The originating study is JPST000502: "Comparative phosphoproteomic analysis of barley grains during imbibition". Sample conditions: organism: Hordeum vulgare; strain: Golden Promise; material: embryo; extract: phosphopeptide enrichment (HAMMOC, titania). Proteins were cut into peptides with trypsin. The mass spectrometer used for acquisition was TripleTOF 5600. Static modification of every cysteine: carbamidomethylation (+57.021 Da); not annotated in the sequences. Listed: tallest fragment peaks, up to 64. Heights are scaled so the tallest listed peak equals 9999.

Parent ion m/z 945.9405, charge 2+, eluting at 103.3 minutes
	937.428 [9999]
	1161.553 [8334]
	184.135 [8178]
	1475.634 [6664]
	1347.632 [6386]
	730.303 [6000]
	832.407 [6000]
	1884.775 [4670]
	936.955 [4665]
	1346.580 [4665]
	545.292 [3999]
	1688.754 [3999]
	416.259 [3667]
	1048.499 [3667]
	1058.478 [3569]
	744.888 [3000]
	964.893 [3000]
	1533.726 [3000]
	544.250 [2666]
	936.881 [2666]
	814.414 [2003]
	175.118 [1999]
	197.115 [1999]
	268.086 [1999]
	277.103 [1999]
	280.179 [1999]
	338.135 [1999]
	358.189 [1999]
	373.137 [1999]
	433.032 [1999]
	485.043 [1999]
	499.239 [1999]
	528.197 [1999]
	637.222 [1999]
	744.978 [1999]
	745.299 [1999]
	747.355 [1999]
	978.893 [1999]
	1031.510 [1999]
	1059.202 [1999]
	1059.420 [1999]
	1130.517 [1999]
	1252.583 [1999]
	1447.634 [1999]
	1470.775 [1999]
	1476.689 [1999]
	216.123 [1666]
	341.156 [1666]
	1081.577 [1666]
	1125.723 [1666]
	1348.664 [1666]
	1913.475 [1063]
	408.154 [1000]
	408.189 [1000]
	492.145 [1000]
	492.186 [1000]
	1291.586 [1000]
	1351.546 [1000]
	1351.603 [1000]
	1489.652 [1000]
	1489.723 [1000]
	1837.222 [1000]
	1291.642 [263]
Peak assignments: y1 (175.118) | y3 (416.259) | y7 (832.407) | y9 (1048.499) | y10 (1161.553) | y12 (1347.632) | y13 (1476.689) | y14 (1533.726) | b3 (358.189) | b5 (544.250) | b7 (730.303) | b11 (1130.517) | b13 (1346.580) | b14 (1475.634) | y7-H2O (814.414) | b3-NH3 (341.156) | a14 (1447.634) | prec-H2O^2 (936.955) | prec-NH3^2 (937.428) | int(GEGE) (373.137)
Peptide call: NSRGEGEISEASEEQIR
Confidence in the match: 99%
Chemical formula: C74H123N25O33; Calculated mass: 1889.8715 Da; Precursor error: -2.7 ppm; Intensity explained: 48%; Bonds covered: 10 of 16; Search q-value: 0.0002; Neutral mass: 1889.866 Da; Residues the ladder does not order: N1-R3, G6-E7, S9-E10, S12-E13, Q15-I16